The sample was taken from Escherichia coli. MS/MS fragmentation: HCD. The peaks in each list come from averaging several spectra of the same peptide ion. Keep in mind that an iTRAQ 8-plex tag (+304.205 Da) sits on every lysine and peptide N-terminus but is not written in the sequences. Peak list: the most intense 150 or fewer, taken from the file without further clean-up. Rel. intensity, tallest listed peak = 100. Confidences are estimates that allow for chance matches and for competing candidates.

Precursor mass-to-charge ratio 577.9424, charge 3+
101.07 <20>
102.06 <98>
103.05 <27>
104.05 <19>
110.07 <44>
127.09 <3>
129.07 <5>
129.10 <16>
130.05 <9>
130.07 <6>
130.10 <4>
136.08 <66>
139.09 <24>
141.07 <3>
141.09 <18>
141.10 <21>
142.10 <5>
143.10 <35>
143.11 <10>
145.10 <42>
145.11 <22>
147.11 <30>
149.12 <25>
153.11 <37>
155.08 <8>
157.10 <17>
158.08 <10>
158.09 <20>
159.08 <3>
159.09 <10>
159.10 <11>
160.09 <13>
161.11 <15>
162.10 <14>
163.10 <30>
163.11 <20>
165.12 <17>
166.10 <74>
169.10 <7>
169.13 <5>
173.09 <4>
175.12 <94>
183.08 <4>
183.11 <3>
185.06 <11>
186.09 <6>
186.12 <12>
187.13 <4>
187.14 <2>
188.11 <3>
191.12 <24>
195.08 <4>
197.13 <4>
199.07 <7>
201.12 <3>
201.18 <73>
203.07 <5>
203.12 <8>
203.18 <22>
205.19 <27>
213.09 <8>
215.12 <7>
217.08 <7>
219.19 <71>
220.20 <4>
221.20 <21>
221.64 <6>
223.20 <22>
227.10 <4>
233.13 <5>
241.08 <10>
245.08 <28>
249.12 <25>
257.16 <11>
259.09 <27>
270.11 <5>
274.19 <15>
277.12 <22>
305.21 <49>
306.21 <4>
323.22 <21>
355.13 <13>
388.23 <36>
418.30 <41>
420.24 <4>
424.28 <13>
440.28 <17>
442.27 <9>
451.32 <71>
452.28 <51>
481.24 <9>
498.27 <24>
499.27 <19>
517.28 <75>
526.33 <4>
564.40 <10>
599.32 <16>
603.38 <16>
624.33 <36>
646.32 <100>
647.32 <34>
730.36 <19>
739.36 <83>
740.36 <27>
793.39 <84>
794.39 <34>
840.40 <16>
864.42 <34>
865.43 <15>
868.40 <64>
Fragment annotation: 175.12: y1; 274.19: y2; 388.23: y3; 517.28: y4; 646.32: y5; 793.39: y6; 864.42: y7; 452.28: b1; 624.33: b3; 739.36: b4; 868.40: b5; 158.09: y1-NH3; 257.16: y2-NH3; 499.27: y4-H2O; 424.28: a1; 840.40: a5; 102.06: immonium E; 305.21: intact tag; 306.21: intact tag 13C; 647.32: y5 13C; 740.36: b4 13C; 794.39: y6 13C; 865.43: y7 13C
Possible sequences:
1. FGDDEAFEENVR - firm
Intensity explained: 40% | Backbone bonds with an ion: 10 of 11 | From protein: Aconitate hydratase A (acnA, P25516) | Residues: 136-147